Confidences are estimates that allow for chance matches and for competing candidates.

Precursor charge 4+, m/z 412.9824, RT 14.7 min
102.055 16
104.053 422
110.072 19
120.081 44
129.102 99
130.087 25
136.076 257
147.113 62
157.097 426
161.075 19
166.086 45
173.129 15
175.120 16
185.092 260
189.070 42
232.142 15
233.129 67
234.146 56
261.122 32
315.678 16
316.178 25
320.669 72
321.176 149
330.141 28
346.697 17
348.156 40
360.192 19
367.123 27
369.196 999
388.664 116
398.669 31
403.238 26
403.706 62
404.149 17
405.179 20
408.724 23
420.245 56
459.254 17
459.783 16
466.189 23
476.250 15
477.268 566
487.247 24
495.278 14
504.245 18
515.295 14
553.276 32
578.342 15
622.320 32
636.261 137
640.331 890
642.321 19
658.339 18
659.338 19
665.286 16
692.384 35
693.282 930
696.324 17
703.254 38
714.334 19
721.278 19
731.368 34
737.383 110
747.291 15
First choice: KKESEEIINQFRK
Est. probability: 90%
Modifications: none
Calculated monoisotopic mass: 1647.8944 Da
Precursor mass error: +3.7 ppm
Backbone bonds with an ion: 6 of 12
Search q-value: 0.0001
Source protein: Probable tRNA pseudouridine synthase D (truD, A0A8T4CK36)
Measured neutral mass: 1647.900 Da
Order taken from the database: E3-E6, Q10-R12
Fragment matches:
ion	m/z
y1	147.11
y4	578.34
y5	692.38
y5 2+	346.70
y6 2+	403.24
y7 2+	459.78
b2 2+	129.10
y1-NH3	130.09
y8-H2O 2+	515.30
b6-NH3	714.33
parent-NH3 4+	408.72
immonium E	102.06
immonium F	120.08

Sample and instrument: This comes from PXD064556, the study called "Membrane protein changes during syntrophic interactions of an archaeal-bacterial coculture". Species listed for the study: Nitratidesulfovibrio vulgaris str. Hildenborough and Methanococcus maripaludis S2. Recorded for this sample: treatment: monoculture; material: whole cells; medium: CCMA medium, anaerobic, 37 °C; time: stationary phase. Peptides were generated by digestion with trypsin. Mass spectrometer Orbitrap Exploris 480, fragmentation HCD.